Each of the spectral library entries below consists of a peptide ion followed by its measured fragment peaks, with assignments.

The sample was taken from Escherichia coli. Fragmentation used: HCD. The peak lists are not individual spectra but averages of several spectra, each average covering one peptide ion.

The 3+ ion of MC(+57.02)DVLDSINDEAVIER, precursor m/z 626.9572
130.086	112	?
133.043	84	Imm-C(cam)
136.076	517	?
143.118	119	?
147.113	178	?
149.074	153	?
157.133	180	?
158.092	77	y1-NH3
173.128	440	internal SI-CO
175.119	684	y1
185.055	149	?
185.128	114	?
185.165	125	?
199.180	198	?
200.103	93	?
201.123	318	internal SI
202.082	96	internal ND-CO
215.139	98	internal IE-CO
226.155	157	?
227.175	143	?
228.134	167	internal IN
229.118	205	internal LD
230.077	193	internal ND
243.133	89	internal IE
244.165	999	?
245.076	132	internal DE
249.159	245	?
251.102	119	?
271.139	268	?
276.064	233	internal C(+57.02)D
277.154	138	?
287.135	128	y2-NH3
292.078	259	b2
298.139	117	?
301.773	265	?
301.794	210	?
304.161	250	y2
313.186	251	?
315.202	97	?
339.203	79	?
356.229	211	?
359.119	132	internal NDE
375.133	280	internal C(+57.02)DV
384.223	174	?
400.219	141	y3-NH3
407.105	577	b3
417.245	674	y3
443.260	156	?
478.178	199	a4
488.217	128	internal C(+57.02)DVL
506.174	362	b4
516.313	646	y4
587.351	938	y5
619.258	143	b5
698.383	152	y6-H2O
716.393	533	y6
734.283	156	b6
803.305	150	b7-H2O
821.315	143	b7
831.420	524	y7
862.469	104	?
928.437	283	y8-NH3
945.463	892	y8
975.553	134	?
ID confidence: 0.99

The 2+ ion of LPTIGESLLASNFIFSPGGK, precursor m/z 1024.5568
147.114	80	y1
159.093	118	?
175.121	172	?
183.151	133	a2
197.130	87	?
199.109	87	?
201.125	79	?
207.114	85	?
211.146	127	b2
215.141	108	?
217.083	156	?
226.120	164	?
227.104	80	?
228.136	80	?
276.172	91	?
294.183	133	b3-H2O
300.159	98	internal IGE
312.194	173	b3
342.185	81	?
355.164	132	?
358.212	397	y4
361.187	84	?
372.170	92	?
391.238	125	?
445.245	191	y5
455.272	82	?
457.255	180	?
583.330	289	?
584.324	89	?
592.314	139	y6
632.340	85	?
651.354	107	?
682.398	121	?
781.470	397	?
802.448	95	?
827.436	999	?
829.409	82	?
889.479	128	?
928.481	81	?
954.521	388	?
1003.540	79	?
1010.488	136	?
1011.504	93	?
1017.534	92	?
1018.520	89	?
1053.547	126	y10
1055.558	127	?
1057.536	91	?
1081.542	81	?
1109.524	119	?
1123.572	140	?
1124.582	261	y11
1128.562	120	?
1131.556	96	?
1164.614	92	?
1237.663	142	y12
1257.665	170	?
1278.628	162	?
1288.701	81	?
1351.721	96	?
1437.786	96	y14
1576.794	85	?
1623.838	115	y16
1624.850	157	y16 13C
ID confidence: 0.99